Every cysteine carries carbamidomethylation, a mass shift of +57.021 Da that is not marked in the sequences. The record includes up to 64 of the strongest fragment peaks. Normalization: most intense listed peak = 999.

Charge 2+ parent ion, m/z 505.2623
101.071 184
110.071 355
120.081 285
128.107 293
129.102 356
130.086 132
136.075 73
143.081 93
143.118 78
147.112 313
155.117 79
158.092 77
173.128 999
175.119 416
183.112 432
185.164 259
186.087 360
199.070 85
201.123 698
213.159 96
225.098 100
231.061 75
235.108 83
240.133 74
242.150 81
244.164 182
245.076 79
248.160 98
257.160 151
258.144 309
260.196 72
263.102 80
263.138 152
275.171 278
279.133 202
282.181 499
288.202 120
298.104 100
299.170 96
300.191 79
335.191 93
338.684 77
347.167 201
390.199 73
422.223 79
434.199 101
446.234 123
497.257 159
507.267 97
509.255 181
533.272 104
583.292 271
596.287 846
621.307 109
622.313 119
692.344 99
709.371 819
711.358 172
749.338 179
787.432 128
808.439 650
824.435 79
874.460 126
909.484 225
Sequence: ANLQHVGDR
Confidence: 99%
PTMs: none
Matched intensity: 17%
Observed mass: 1008.510 Da
Explained peaks:
- immonium Q, 101.071
- immonium H, 110.071
- a2, 158.092
- y1, 175.119
- b2, 186.087
- b3, 299.170
- y3, 347.167
- y4, 446.234
- y5, 583.292
- y6, 711.358
- y7, 824.435

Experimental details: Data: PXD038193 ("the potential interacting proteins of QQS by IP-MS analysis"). The sample is from Arabidopsis thaliana. Sample details: material: anthers; time: flower stage 12-15; genotype: QQS overexpression (35S:QQS-GFP); extract: anti-GFP immunoprecipitation. Proteins were digested with trypsin. The measurements used LTQ as the mass spectrometer and HCD for fragmentation.